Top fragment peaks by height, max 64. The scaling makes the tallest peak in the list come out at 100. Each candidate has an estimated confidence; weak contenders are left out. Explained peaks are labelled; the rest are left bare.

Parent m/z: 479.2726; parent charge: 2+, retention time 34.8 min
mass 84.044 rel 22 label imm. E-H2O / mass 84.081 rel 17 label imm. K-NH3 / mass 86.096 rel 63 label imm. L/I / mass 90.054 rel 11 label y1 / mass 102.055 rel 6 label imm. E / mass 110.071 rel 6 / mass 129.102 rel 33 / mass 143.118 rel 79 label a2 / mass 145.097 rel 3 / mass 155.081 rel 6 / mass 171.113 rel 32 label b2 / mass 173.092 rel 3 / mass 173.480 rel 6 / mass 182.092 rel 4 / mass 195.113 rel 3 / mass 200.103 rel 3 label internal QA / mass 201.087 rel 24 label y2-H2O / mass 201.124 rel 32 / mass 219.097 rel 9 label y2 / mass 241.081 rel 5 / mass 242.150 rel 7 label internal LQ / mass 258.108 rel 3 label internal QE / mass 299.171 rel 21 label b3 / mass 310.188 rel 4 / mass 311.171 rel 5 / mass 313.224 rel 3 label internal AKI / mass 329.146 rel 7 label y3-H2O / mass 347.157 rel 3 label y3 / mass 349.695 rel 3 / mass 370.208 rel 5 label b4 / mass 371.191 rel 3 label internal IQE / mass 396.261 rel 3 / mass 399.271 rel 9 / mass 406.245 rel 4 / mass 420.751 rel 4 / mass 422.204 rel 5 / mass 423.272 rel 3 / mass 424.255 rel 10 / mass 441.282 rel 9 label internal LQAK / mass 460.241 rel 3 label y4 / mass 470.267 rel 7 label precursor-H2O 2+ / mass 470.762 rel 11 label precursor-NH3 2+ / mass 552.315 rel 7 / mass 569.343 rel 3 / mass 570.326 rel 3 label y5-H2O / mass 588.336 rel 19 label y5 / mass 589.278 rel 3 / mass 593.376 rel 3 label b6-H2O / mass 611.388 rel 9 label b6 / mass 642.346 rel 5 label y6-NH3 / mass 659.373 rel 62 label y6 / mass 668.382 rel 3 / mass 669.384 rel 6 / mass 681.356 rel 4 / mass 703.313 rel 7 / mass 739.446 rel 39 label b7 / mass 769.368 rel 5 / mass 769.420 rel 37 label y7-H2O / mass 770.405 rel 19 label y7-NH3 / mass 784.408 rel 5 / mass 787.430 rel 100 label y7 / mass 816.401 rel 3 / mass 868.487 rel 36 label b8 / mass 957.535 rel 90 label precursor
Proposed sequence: GLQAKIQEA
Match probability: 99%
Theoretical neutral mass: 956.5291 Da; Bond coverage: 7 of 8; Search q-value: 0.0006; Protein: Nesprin-2 (SYNE2, Q8WXH0); Protein's organism: Homo sapiens; Neutral mass: 956.531 Da; Order not shown by the fragments: G1-L2

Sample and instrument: The specimen is from Homo sapiens. Conditions of this sample: run type: fraction series; strain: SK-N-MC expressing HLA-A*02:01; material: cells; health: Ewing sarcoma; treatment: untreated; extract: HLA class I peptides (bb7.2 immunoprecipitation); fraction: 2. Proteolytic digestion was not part of the sample preparation. Instrument used: Orbitrap Fusion.